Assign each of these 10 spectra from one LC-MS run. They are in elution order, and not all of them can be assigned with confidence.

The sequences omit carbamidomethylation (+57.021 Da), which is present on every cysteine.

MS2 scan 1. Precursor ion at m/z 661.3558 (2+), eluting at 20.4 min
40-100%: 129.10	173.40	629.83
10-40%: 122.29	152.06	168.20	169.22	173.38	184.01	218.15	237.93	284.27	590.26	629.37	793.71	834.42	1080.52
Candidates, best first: {"KIVM(ox)TTEDGIAK": "90%"}
Monoisotopic mass: 1320.6959 Da | Share of listed intensity explained: 25% | Precursor neutral mass: 1320.697 Da
Explained peaks: {"y(2)": 218.15, "y(8)": 834.42, "y(10)": 1080.52, "y(1)-H2O": 129.10}

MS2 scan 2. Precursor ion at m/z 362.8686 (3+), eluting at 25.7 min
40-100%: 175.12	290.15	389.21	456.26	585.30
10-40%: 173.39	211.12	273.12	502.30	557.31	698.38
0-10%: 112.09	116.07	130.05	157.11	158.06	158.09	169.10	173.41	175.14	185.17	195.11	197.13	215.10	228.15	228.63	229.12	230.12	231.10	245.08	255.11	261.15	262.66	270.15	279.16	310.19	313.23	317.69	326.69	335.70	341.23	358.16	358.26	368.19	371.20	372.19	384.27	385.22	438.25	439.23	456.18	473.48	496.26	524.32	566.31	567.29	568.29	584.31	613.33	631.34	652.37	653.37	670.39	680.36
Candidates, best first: {"ARLDELVDR": "99%"}
Monoisotopic mass: 1085.5829 Da | Share of listed intensity explained: 86% | Precursor neutral mass: 1085.584 Da
Explained peaks: {"y(1)": 175.12, "y(2)": 290.15, "y(3)": 389.21, "y(3)++": 195.11, "y(4)": 502.30, "y(5)": 631.34, "b(2)": 228.15, "b(3)": 341.23, "b(4)": 456.26, "b(4)++": 228.63, "b(5)": 585.30, "b(6)": 698.38, "y(1)-H2O": 157.11, "y(1)-NH3": 158.09, "y(2)-NH3": 273.12, "y(3)-H2O": 371.20, "y(3)-NH3": 372.19, "y(5)-H2O": 613.33, "b(2)-NH3": 211.12, "b(4)-H2O": 438.25, "b(4)-NH3": 439.23, "b(5)-H2O": 567.29, "a(3)": 313.23, "a(5)": 557.31, "a(6)": 670.39, "VD internal": 215.10, "LD internal": 229.12, "DE internal": 245.08, "LDE internal": 358.16, "RLD internal": 385.22, "imm(R-NH3)": 112.09}

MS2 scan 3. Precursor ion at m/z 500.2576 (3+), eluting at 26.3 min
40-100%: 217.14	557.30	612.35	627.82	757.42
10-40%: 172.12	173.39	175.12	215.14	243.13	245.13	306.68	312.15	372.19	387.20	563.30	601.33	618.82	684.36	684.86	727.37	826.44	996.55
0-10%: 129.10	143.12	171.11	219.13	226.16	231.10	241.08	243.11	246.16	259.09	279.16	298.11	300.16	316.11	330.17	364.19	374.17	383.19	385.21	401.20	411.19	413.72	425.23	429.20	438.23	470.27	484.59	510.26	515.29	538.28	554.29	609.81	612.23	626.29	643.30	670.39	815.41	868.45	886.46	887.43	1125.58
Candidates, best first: {"MIEEGLVDPKPDR": "99%"}
Monoisotopic mass: 1497.7497 Da | Share of listed intensity explained: 70% | Precursor neutral mass: 1497.751 Da
Explained peaks: {"y(1)": 175.12, "y(3)": 387.20, "y(4)": 515.29, "y(5)": 612.35, "y(5)++": 306.68, "y(6)": 727.37, "y(6)++": 364.19, "y(7)": 826.44, "y(7)++": 413.72, "y(8)++": 470.27, "y(9)": 996.55, "y(10)": 1125.58, "y(10)++": 563.30, "y(11)++": 627.82, "y(12)++": 684.36, "b(2)": 245.13, "b(3)": 374.17, "y(10)-H2O++": 554.29, "y(11)-H2O++": 618.82, "a(2)": 217.14, "GL-CO internal": 143.12, "GL internal": 171.11, "IE-CO internal": 215.14, "PK internal": 226.16, "EE-CO internal": 231.10, "EE-H2O internal": 241.08, "IE internal": 243.13, "EE internal": 259.09, "EEG-H2O internal": 298.11, "EGL internal": 300.16, "VDP internal": 312.15, "EEG internal": 316.11, "GLVD internal": 385.21, "IEEG internal": 429.20, "y(12)++ M+1": 684.86}

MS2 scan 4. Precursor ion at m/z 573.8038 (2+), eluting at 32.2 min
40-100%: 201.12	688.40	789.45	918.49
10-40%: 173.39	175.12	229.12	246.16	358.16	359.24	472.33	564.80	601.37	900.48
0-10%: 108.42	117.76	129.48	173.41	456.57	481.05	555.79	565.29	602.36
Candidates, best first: {"DLETSELLAR": "99%"}
Monoisotopic mass: 1145.5928 Da | Share of listed intensity explained: 86% | Precursor neutral mass: 1145.593 Da
Explained peaks: {"y(1)": 175.12, "y(2)": 246.16, "y(3)": 359.24, "y(4)": 472.33, "y(5)": 601.37, "y(6)": 688.40, "y(7)": 789.45, "y(8)": 918.49, "b(2)": 229.12, "b(3)": 358.16, "y(8)-H2O": 900.48, "a(2)": 201.12, "p-H2O++": 564.80, "p-NH3++": 565.29}

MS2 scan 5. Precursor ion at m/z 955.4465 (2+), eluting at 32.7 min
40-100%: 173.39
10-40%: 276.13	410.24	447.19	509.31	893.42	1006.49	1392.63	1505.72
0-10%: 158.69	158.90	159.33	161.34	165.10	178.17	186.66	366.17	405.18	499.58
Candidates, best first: {"FQELEEQLAAM(ox)EAEGAK": "90%"}
Monoisotopic mass: 1908.8775 Da | Share of listed intensity explained: 29% | Precursor neutral mass: 1908.878 Da
Explained peaks: {"y(9)": 893.42, "y(10)": 1006.49, "y(13)": 1392.63, "y(14)": 1505.72, "b(2)": 276.13, "b(3)": 405.18}

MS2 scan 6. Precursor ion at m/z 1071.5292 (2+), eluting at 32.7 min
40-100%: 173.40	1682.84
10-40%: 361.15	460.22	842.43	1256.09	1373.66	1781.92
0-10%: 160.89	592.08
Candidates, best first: {"M(ox)NVVPVINENDAVANEEIR": "60%"}
Precursor neutral mass: 2141.044 Da
Explained peaks: {"y(15)": 1682.84, "y(16)": 1781.92, "b(3)": 361.15, "b(4)": 460.22}

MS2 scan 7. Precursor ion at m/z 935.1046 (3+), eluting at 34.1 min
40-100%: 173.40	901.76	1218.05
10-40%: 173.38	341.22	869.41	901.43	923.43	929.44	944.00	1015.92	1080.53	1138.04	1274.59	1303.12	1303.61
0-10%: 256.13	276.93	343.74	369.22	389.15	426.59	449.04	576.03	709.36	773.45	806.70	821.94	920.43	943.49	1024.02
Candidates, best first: {"TPGICDNCGGELIQREDDTEAAILR": "90%"}
Monoisotopic mass: 2802.2913 Da | Share of listed intensity explained: 64% | Precursor neutral mass: 2802.292 Da
Explained peaks: {"y(7)": 773.45, "y(14)++": 821.94, "y(17)++": 943.49, "y(19)++": 1080.53, "y(20)++": 1138.04, "y(21)++": 1218.05, "y(22)++": 1274.59, "y(23)++": 1303.12, "y(24)+++": 901.43, "b(3)": 256.13, "b(4)": 369.22, "b(18)++": 1015.92, "a(4)": 341.22, "p-NH3+++": 929.44, "ICD internal": 389.15, "y(24)+++ M+1": 901.76}

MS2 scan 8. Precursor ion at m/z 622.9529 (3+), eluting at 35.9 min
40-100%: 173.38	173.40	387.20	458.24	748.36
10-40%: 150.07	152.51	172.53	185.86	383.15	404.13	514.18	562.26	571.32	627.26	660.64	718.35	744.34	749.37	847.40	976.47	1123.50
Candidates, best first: {"ESGEELVFEEM(ox)LAPDR": "90%"}
Monoisotopic mass: 1865.8353 Da | Share of listed intensity explained: 55% | Precursor neutral mass: 1865.837 Da
Explained peaks: {"y(3)": 387.20, "y(4)": 458.24, "y(5)": 571.32, "y(6)": 718.35, "y(7)": 847.40, "y(9)": 1123.50, "y(9)++": 562.26, "b(7)": 744.34, "b(5)-H2O": 514.18, "b(6)-H2O": 627.26}

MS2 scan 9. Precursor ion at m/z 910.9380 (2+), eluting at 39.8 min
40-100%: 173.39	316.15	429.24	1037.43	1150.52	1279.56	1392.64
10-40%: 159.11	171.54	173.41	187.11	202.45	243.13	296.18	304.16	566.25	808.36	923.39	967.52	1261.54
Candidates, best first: {"SVEILELNDQNFDER": "99%"}
Monoisotopic mass: 1819.8588 Da | Share of listed intensity explained: 76% | Precursor neutral mass: 1819.861 Da
Explained peaks: {"y(2)": 304.16, "y(4)": 566.25, "y(6)": 808.36, "y(7)": 923.39, "y(8)": 1037.43, "y(9)": 1150.52, "y(10)": 1279.56, "y(11)": 1392.64, "b(2)": 187.11, "b(3)": 316.15, "b(4)": 429.24, "y(10)-H2O": 1261.54, "a(2)": 159.11, "EI internal": 243.13}

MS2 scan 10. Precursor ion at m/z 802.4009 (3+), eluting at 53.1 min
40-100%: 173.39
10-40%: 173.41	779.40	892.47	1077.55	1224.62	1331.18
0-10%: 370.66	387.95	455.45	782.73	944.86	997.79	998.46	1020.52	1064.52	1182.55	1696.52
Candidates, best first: {"VCLFAQDFTVFGGALGEVFAEK": "60%"}
Precursor neutral mass: 2404.181 Da
Explained peaks: {"y(8)": 892.47, "y(10)": 1020.52, "y(11)": 1077.55, "y(12)": 1224.62}

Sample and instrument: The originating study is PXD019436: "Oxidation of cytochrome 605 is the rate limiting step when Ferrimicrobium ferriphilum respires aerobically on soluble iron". Sample origin: Ferrimicrobium acidiphilum DSM 19497. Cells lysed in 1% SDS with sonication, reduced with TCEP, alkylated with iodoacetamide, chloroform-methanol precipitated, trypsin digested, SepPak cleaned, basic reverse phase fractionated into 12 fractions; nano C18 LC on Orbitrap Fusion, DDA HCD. Sample details: run type: fraction series; strain: DSM 19497; material: cells; fraction: basic reverse phase fraction 05. Enzymatic digestion was performed using trypsin. Instrument used: Orbitrap Fusion. Fragmentation used: HCD.